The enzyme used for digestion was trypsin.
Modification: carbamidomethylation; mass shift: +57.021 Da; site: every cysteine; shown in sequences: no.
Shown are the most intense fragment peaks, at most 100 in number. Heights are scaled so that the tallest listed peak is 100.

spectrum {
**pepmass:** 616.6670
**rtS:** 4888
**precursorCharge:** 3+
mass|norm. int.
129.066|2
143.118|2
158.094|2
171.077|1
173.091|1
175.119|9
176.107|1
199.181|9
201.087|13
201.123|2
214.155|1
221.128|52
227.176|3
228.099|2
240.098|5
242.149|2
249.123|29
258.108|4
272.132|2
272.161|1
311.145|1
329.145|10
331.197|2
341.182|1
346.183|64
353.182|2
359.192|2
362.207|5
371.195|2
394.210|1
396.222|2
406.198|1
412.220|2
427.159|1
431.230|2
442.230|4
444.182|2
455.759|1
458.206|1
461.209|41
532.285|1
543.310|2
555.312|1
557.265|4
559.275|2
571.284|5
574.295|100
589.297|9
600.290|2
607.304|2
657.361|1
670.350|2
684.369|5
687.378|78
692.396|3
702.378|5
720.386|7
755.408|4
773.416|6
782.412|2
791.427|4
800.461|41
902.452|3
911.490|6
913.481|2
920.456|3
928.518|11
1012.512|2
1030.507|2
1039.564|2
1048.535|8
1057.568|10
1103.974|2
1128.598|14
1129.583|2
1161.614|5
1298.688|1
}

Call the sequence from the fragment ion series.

Precursor m/z 616.6670 at 3+ works out to 1846.979 Da neutral mass.

Reading the y ions from the C-terminus, with water plus a proton (19.018) as the start:
y1 175.119: +156.101 = R
y3 346.183: +171.064 = perhaps G + N (order unknown)
y4 461.209: +115.026 = D
y5 574.295: +113.086 = L/I
y6 687.378: +113.083 = L/I
y7 800.461: +113.083 = L/I
y8 928.518: +128.057 = Q
y9 1057.568: +129.050 = E
y10 1128.598: +71.030 = A
y12 1298.688: +170.090 = perhaps A + V, or G + L/I (order unknown)
Between the last y ion and the whole peptide (MH+): 549.30 = an unassigned stretch

b ladder from the N-terminus, baseline proton = 1.007:
b2 249.123: +248.116 = perhaps F + T (order unknown)
b3 362.207: +113.084 = L/I
b 607.304: +245.097 = perhaps M + N (order unknown)
b 720.386: +113.082 = L/I
b 791.427: +71.041 = A
b 1048.535: +257.108 = perhaps A + W, or E + Q (order unknown)
b 1161.614: +113.079 = L/I

The complement of y 1298.688 lies 188.10 from b 362.207: perhaps S + T (order unknown)
The complement of y 1298.688 lies 57.00 from b 607.304: G

Combined: [248.116 Da]L[188.10 Da]GLAEQLLLD[171.064 Da]R. These steps give only the mass of each gap. Read L as L or I.

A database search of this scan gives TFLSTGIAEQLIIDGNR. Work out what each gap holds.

TF weighs 248.116, for the gap of 248.116.
ST weighs 188.080, for the gap of 188.10.
GN weighs 171.064, for the gap of 171.064.
Total: 1846.979 Da calculated, 1846.979 Da from the precursor.

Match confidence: 0.99
Peak assignments: {"y1-NH3": 158.09, "int. AE-CO": 173.09, "y1": 175.12, "int. LI-CO": 199.18, "int. AE": 201.09, "int. LS": 201.12, "int. QL-CO": 214.16, "a2": 221.13, "int. LI": 227.18, "int. EQ-H2O": 240.10, "int. QL": 242.15, "b2": 249.12, "int. EQ": 258.11, "y2-NH3": 272.13, "int. TGI": 272.16, "int. AEQ": 329.15, "y3": 346.18, "int. EQL-H2O": 353.18, "int. LSTG": 359.19, "b3": 362.21, "int. EQL": 371.20, "b4-H2O": 431.23, "int. IAEQ": 442.23, "y4-NH3": 444.18, "y8-H2O++": 455.76, "y4": 461.21, "y5-NH3": 557.27, "y5": 574.30, "b6-H2O": 589.30, "b6": 607.30, "y6-NH3": 670.35, "y6": 687.38, "a7": 692.40, "b7-H2O": 702.38, "b7": 720.39, "b8-H2O": 773.42, "b8": 791.43, "y7": 800.46, "b9-H2O": 902.45, "y8-NH3": 911.49, "y8": 928.52, "b10-H2O": 1030.51, "b10": 1048.54, "y9": 1057.57, "y10": 1128.60, "b11": 1161.61, "y12": 1298.69}